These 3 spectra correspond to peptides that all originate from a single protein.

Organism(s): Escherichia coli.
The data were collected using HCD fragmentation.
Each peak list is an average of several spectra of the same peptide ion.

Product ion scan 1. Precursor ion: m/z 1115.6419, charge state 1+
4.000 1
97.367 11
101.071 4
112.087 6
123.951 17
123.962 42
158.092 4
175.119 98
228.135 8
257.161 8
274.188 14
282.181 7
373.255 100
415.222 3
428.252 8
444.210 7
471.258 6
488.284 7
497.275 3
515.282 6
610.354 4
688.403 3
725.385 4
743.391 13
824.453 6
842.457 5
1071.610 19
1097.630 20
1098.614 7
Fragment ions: 373.255 -> y3, 175.119 -> y1, 1097.630 -> parent-H2O, 274.188 -> y2, 743.391 -> b7, 228.135 -> internal-VQ, 428.252 -> b4, 488.284 -> y4, 444.210 -> internal-QSLD, 1098.614 -> parent-NH3, 112.087 -> imm R-NH3, 824.453 -> b8-H2O, 515.282 -> b5, 842.457 -> b8, 725.385 -> b7-H2O, 610.354 -> b6-H2O, 101.071 -> imm Q, 497.275 -> b5-H2O, 415.222 -> internal-SLDV, 688.403 -> y6
ID: VTVQSLDVVR
Chance of being right: 99%

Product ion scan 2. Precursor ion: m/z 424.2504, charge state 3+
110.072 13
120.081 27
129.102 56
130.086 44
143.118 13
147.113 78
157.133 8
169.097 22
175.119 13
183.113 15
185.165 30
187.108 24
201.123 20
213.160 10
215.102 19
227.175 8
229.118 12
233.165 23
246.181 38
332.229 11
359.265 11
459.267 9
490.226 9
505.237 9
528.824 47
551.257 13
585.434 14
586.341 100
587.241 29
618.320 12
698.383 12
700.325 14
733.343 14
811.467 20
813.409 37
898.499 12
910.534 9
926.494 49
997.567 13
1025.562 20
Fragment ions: 586.341 -> y10^2, 147.113 -> y1, 129.102 -> y1-H2O, 528.824 -> y9^2, 130.086 -> y1-NH3, 246.181 -> y2, 185.165 -> internal-LV-CO, 187.108 -> a2, 1025.562 -> b9, 201.123 -> internal-N[Deamidated]L-CO, 215.102 -> b2, 585.434 -> y5, 997.567 -> a9, 229.118 -> internal-N[Deamidated]L, 359.265 -> y3, 213.160 -> internal-LV, 227.175 -> internal-LL
ID: VDAERN[Deamidated]LLLVK
Chance of being right: 99%

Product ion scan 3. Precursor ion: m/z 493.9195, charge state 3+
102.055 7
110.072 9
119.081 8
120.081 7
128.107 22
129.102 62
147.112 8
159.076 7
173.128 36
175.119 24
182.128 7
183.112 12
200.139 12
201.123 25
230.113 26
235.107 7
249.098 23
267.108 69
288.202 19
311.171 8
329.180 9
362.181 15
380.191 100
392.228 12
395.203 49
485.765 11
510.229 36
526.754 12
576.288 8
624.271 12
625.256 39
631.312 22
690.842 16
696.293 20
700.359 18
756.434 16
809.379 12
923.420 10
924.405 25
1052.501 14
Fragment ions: 395.203 -> y3, 625.256 -> y5, 173.128 -> a2, 510.229 -> y4, 230.113 -> internal-TQ, 201.123 -> b2, 924.405 -> y8, 175.119 -> y1, 631.312 -> y11-H2O^2, 696.293 -> y6, 690.842 -> y12^2, 1052.501 -> y9, 809.379 -> y7, 183.112 -> b2-H2O, 526.754 -> y9^2, 485.765 -> b9^2, 329.180 -> b3, 311.171 -> b3-H2O, 576.288 -> y10^2
ID: VTQVKDLAN[Deamidated]DGYR
Chance of being right: 99%

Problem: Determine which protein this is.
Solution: Large ribosomal subunit protein uL3 (rplC, P60438).

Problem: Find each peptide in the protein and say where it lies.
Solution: VTQVKDLANDGYR (34-46), VTVQSLDVVR (170-179), VDAERNLLLVK (180-190).

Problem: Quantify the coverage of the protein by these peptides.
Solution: covered=34; length=209 residues; coverage=16%